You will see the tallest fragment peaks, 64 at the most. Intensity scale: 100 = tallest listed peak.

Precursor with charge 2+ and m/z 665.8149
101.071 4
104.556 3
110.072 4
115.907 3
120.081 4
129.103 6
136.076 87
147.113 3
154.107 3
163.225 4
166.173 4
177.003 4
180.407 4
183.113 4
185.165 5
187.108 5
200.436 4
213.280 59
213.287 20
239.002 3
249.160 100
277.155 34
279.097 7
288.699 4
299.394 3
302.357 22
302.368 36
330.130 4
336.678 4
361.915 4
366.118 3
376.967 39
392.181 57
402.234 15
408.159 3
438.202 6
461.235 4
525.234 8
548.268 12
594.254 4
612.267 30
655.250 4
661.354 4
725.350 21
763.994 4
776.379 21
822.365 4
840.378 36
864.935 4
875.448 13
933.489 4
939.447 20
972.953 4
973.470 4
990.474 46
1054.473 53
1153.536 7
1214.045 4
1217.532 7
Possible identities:
1. IYDVDLSSGSM(ox)K	near certain, 99%
Elemental formula: C56H91N13O22S | Theoretical neutral mass: 1329.6122 Da | Precursor mass error: +2.3 ppm | Share of listed intensity explained: 67% | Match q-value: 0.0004 | Protein: Tol-Pal system protein TolB (tolB, Q5ZV69) | Residues: 258-269 | Observed mass: 1329.615 Da
Matched peaks: y(1)-H2O at 129.103, imm. Y at 136.076, y(1) at 147.113, a(2) at 249.160, b(2) at 277.155, internal YD at 279.097, internal DVD at 330.130, b(3) at 392.181, y(4) at 438.202, y(5)-CH4SO at 461.235, y(5) at 525.234, y(6)-CH4SO at 548.268, y(6)-H2O at 594.254, y(6) at 612.267, y(7)-CH4SO at 661.354, y(7) at 725.350, y(8)-CH4SO at 776.379, y(8)-H2O at 822.365, y(8) at 840.378, y(9)-CH4SO at 875.448, y(9) at 939.447, y(10)-CH4SO at 990.474, y(10) at 1054.473, y(11)-CH4SO at 1153.536, y(11) at 1217.532

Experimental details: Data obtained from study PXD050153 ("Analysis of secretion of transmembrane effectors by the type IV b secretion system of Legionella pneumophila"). organism=Legionella pneumophila. Sucrose gradient membrane fractionation into 12 fractions, optional 8 M urea extraction, SDS-PAGE, in-gel trypsin/chymotrypsin digestion; Easy-nLC 1200 reversed phase 57 or 87 min gradient, Q Exactive HF data-dependent HCD. The enzyme used for digestion was trypsin. Which fragmentation method? HCD.